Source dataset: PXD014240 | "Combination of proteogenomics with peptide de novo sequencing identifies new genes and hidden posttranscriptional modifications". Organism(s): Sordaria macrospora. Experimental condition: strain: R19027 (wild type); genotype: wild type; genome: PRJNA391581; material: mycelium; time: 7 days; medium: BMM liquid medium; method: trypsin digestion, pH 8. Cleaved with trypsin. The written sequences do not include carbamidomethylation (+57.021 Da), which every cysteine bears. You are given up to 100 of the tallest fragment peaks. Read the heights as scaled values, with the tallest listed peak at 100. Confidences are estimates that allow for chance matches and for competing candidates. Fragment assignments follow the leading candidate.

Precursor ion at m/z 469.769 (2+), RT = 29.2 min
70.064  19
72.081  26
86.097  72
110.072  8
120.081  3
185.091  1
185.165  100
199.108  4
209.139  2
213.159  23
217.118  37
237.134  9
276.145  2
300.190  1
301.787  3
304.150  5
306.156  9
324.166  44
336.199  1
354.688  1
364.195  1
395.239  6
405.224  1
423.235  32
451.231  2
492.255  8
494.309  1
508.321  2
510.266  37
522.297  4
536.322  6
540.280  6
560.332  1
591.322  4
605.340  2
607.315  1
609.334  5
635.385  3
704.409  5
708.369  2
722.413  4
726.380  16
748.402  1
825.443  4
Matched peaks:
  217.118 y2 +PT
  304.150 y3 +S
  540.280 y5 +HV
  726.380 y7 +SV
  825.443 y8 +V
  213.159 b2 +LV
  300.190 b3 +S
  536.322 b5 +VH
  635.385 b6 +V
  722.413 b7 +S
  199.108 y2-H2O
  708.369 y7-H2O
  354.688 y7-H2O(2+)
  704.409 b7-H2O
  185.165 a2
  508.321 a5
  185.091 int. SP
  209.139 int. VH-CO
  237.134 int. VH
  306.156 int. SVH-H2O
  324.166 int. SVH
  423.235 int. VSVH
  70.064 P immonium
  72.081 V immonium
  86.097 L/I immonium
  110.072 H immonium
Interpretation: LVSVHVSPT
Confidence in the match: secure, 99%
Mods: none; Theoretical neutral mass: 937.5233 Da; Matched intensity: 84%; Backbone bonds with an ion: 7 of 8; Source protein: Thioredoxin-like fold domain-containing protein (SMACR_05813, A0A8S8ZGF2); Precursor neutral mass: 937.523 Da; Specificity: one end was not made by the enzyme; Order taken from the database: P8-T9